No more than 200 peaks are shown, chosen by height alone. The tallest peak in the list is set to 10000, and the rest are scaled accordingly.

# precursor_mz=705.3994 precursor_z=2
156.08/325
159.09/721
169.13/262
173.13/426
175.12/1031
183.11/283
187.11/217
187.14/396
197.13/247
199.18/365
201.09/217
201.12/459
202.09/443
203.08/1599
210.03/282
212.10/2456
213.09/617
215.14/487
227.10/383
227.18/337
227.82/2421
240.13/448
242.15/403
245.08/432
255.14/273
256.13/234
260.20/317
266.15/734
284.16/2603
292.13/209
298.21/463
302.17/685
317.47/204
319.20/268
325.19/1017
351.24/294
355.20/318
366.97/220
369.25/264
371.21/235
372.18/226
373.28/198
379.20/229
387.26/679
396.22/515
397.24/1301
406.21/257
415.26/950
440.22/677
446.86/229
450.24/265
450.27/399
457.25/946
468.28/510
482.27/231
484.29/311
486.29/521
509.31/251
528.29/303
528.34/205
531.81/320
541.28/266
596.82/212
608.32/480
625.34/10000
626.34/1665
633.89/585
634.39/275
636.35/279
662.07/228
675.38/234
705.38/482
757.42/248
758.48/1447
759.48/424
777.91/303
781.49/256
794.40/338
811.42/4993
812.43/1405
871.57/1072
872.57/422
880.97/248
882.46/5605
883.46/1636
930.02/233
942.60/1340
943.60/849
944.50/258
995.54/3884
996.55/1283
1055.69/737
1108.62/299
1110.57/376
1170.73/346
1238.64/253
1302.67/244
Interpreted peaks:
- 175.12: y1 +R
- 457.25: y4 +PNA
- 528.29: y5 +A
- 625.34: y6 +P
- 811.42: y7 +W
- 406.21: y7++
- 882.46: y8 +A
- 995.54: y9 +I
- 1108.62: y10 +I
- 201.12: b2 +LS
- 302.17: b3 +T
- 415.26: b4 +I
- 528.34: b5 +I
- 440.22: y4-NH3
- 608.32: y6-NH3
- 183.11: b2-H2O
- 284.16: b3-H2O
- 397.24: b4-H2O
- 173.13: a2
- 387.26: a4
- 187.14: TI-CO internal
- 197.13: TI-H2O internal
- 199.18: II-CO internal
- 212.10: PN internal
- 215.14: TI internal
- 227.18: II internal
- 266.15: PAP internal
- 298.21: IIA internal
- 371.21: IAW internal
- 484.29: IIAW internal
- 159.09: Imm-W
- 626.34: y6 iso1
- 812.43: y7 iso1
- 883.46: y8 iso1
- 996.55: y9 iso1
Proposed peptide: LSTIIAWPAPNAR (secure)
PTMs: none
Monoisotopic mass: 1408.7827 Da
Error: +1.1 ppm
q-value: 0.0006
Precursor neutral mass: 1408.784 Da

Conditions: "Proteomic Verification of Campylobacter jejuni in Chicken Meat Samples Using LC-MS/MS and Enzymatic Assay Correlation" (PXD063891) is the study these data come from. Conditions of this sample: material: bacterial colonies isolated from retail chicken meat; medium: selective agar, microaerobic, 37 °C; extract: whole-cell lysate, in-gel trypsin digest. Protease for the digest: trypsin. Spectrometer: Orbitrap Exploris 240.